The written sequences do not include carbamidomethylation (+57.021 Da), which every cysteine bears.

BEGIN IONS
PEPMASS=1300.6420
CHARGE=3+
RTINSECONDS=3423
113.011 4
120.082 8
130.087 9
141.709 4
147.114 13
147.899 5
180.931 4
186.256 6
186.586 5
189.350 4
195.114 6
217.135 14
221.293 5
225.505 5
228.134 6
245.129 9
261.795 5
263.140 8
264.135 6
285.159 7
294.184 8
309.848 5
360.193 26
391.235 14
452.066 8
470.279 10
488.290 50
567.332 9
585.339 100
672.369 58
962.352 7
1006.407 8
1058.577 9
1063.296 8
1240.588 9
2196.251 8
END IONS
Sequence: NLGLQSPFLSWLPDNSDAELEEVSVENGSVSPPPFK selected as M+1 [50%]; else NLGLQSPFLSWLPDNSDAELEEVSVEN[+0.9840]GSVSPPPFK [5%]
Neutral mass: 3898.904 Da (M+1 peak)
Fragment annotation (top candidate): {"120.082": "imm. F", "130.087": "y_1-NH3", "147.114": "y_1", "195.114": "internal PP", "217.135": "internal PF-CO", "228.134": "b_2", "245.129": "internal PF", "285.159": "b_3", "294.184": "y_2", "391.235": "y_3", "470.279": "y_4-H2O", "488.290": "y_4", "585.339": "y_5", "672.369": "y_6"}

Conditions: The origin of the sample is Homo sapiens. Digestion protease: trypsin. Spectra were acquired by HCD fragmentation.